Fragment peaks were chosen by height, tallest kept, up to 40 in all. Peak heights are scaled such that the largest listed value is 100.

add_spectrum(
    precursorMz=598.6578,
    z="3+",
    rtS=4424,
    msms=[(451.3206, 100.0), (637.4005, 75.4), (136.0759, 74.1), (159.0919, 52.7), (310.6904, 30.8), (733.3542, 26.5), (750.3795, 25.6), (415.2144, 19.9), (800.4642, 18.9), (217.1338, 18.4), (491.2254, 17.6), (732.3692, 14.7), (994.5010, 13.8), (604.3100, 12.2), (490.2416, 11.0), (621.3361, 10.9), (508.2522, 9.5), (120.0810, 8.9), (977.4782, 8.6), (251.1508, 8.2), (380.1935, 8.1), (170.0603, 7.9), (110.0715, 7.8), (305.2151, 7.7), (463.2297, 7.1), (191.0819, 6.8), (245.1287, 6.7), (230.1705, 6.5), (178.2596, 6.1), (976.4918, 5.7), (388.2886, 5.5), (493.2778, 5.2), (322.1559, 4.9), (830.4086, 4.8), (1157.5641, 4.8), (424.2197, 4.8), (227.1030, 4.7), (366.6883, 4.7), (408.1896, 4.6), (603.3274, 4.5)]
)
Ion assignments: 451.3206: y1 +K(tmtpro) | 637.4005: y2 +W | 800.4642: y3 +Y | 508.2522: b4 | 621.3361: b5 +L | 750.3795: b6 +E | 424.2197: b7^2+ +P | 994.5010: b8 +F | 1157.5641: b9 +Y | 310.6904: y2-NH3^2+ | 490.2416: b4-H2O | 491.2254: b4-NH3 | 603.3274: b5-H2O | 604.3100: b5-NH3 | 732.3692: b6-H2O | 733.3542: b6-NH3 | 366.6883: b6-H2O^2+ | 830.4086: b7-NH3 | 415.2144: b7-H2O^2+ | 976.4918: b8-H2O | 977.4782: b8-NH3 | 217.1338: internal PF-CO | 227.1030: internal EP | 245.1287: internal PF | 251.1508: internal LH | 380.1935: internal ELH | 408.1896: internal PFY | 493.2778: internal ELHL | 110.0715: immonium H | 120.0810: immonium F | 136.0759: immonium Y | 159.0919: immonium W | 305.2151: cleaved tag
Ranking: {"QELHLEPFYWK(tmtpro)": "99%"}
Matched intensity: 93%
From protein: Laminin subunit alpha-2 (Lama2, Q60675)
Protein positions: 1222-1232
Precursor neutral mass: 1792.952 Da
Stretches of unproven order: Q1-H4

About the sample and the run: This one is from Mus musculus. Sample conditions: material: heart. Digestion of the proteins employed trypsin. Fragmentation was carried out by HCD, with Orbitrap Fusion Lumos as the instrument.